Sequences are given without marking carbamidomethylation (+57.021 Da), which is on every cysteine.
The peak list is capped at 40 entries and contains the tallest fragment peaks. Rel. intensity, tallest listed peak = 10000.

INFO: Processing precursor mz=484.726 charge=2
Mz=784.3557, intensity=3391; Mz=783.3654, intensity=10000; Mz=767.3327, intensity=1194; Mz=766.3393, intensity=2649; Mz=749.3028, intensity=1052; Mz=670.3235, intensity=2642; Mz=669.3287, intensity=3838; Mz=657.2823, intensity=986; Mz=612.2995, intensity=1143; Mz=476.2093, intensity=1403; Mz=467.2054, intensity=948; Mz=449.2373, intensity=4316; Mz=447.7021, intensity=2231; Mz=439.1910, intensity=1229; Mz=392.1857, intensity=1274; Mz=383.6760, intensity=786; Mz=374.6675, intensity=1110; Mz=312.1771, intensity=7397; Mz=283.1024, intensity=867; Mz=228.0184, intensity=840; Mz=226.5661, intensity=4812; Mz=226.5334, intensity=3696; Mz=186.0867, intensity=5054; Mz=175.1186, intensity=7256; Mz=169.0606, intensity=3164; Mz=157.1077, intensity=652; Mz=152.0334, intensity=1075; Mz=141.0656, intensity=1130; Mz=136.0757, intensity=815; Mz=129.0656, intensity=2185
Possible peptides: {"GQNGYHHR": 0.99}
Modified residues: none
Molecular formula: C40H57N17O12
Theoretical neutral mass: 967.4373 Da
Intensity explained: 67%
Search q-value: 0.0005
Order taken from the database: G1-Q2
Peak labels:
Y immonium: 136.0757
y1-H2O: 157.1077
b2-NH3: 169.0606
y1: 175.1186
b2: 186.0867
b3-NH3: 283.1024
y2: 312.1771
y6-NH3^2+: 383.6760
y6^2+: 392.1857
y7-NH3^2+: 447.7021
y3: 449.2373
precursor-NH3^2+: 476.2093
y4: 612.2995
y5: 669.3287
y6-NH3: 766.3393
y6: 783.3654

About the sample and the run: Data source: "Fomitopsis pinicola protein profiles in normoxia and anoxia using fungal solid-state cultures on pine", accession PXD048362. The sample is from Fomitopsis pinicola. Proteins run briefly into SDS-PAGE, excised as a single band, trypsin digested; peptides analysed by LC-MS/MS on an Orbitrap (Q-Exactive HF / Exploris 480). Proteins were cut into peptides with trypsin. Measured on Orbitrap Exploris 480.